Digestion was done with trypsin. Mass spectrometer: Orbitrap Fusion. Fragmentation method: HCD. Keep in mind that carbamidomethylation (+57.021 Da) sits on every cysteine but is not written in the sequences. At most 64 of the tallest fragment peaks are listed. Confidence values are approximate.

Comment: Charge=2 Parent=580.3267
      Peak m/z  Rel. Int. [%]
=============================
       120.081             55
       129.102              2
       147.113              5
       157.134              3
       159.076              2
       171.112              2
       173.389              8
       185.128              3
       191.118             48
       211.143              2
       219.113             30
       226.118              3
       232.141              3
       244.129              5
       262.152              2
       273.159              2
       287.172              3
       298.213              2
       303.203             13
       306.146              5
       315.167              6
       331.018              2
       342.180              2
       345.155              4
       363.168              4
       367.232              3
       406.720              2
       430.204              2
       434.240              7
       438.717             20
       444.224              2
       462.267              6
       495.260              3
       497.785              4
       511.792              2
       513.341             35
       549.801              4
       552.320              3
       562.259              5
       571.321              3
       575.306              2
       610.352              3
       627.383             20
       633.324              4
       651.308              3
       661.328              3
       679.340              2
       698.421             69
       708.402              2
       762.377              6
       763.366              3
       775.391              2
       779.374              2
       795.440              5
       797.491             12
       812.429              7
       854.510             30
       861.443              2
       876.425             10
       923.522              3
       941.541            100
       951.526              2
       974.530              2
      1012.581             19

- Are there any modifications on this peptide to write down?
  No modification to report.

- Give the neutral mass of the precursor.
  1158.639 Da, from (m/z − 1.00728) × 2.

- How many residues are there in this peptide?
  Peptide length = 12 residues.

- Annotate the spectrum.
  {"120.081": "F immonium", "129.102": "y1-H2O", "147.113": "y1", "159.076": "internal AS", "171.112": "internal VA", "191.118": "a2", "211.143": "internal PI", "219.113": "b2", "226.118": "internal SGV-H2O", "244.129": "internal SGV", "303.203": "y3", "306.146": "b3", "315.167": "internal ASGV", "342.180": "internal GVAN", "345.155": "b4-H2O", "363.168": "b4", "367.232": "internal PIGV", "444.224": "b5-H2O", "462.267": "y10-H2O++", "497.785": "y11-H2O++", "513.341": "y5", "571.321": "prec-H2O++", "610.352": "y6-NH3", "627.383": "y6", "698.421": "y7", "797.491": "y8", "854.510": "y9", "941.541": "y10", "1012.581": "y11"}

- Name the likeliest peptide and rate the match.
  FASGVANPIGVK
Reliability: 99%